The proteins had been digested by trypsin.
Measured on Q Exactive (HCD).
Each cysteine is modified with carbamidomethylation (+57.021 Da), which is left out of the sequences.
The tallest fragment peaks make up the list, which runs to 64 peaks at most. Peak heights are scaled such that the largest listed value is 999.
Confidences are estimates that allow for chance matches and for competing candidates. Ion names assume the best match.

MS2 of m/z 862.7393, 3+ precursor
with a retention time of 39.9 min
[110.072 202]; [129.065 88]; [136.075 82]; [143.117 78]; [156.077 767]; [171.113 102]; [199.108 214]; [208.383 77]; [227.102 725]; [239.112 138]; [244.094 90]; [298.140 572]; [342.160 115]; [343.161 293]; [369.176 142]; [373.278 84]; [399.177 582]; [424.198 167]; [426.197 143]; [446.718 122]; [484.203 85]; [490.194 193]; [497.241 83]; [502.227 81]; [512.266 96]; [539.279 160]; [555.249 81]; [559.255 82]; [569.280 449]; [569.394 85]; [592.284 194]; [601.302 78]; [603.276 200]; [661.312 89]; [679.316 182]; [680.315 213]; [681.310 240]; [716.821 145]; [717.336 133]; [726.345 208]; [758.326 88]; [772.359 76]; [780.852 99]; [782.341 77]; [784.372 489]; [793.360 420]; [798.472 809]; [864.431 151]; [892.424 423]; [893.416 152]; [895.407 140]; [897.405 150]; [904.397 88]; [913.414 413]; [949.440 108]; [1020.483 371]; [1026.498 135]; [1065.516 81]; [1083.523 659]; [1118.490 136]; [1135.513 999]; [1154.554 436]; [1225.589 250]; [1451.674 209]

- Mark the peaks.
  1135.51,b13
156.08,y1
227.10,internal PE
1083.52,y10
399.18,y3
298.14,internal PEA
784.37,y7
569.28,y5
1154.55,y11
892.42,b10
793.36,b9
913.41,y8
1020.48,b12
343.16,internal VGAD
1225.59,y12
681.31,b15++
199.11,internal PE-CO
680.32,y6-NH3
1451.67,y14
726.35,y14++
110.07,immonium H
592.28,b7
679.32,b8
424.20,b5
539.28,internal PEAAGL
893.42,b20-NH3++
864.43,a10
716.82,b16++
426.20,internal PEAAG
369.18,internal PEAA
895.41,y8-H2O
239.11,b2
1118.49,b13-NH3
1026.50,y9
717.34,y14-H2O++
446.72,b10++
342.16,y2
949.44,b11
171.11,internal GL
780.85,b18++
512.27,y4
244.09,internal GAD
661.31,b8-H2O
129.07,internal GA
559.26,b13-H2O++
1065.52,y10-H2O
502.23,b12-NH3++
143.12,internal GL-CO

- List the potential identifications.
  THGAGPASNVGADPEAAGLESQGLGWH - firm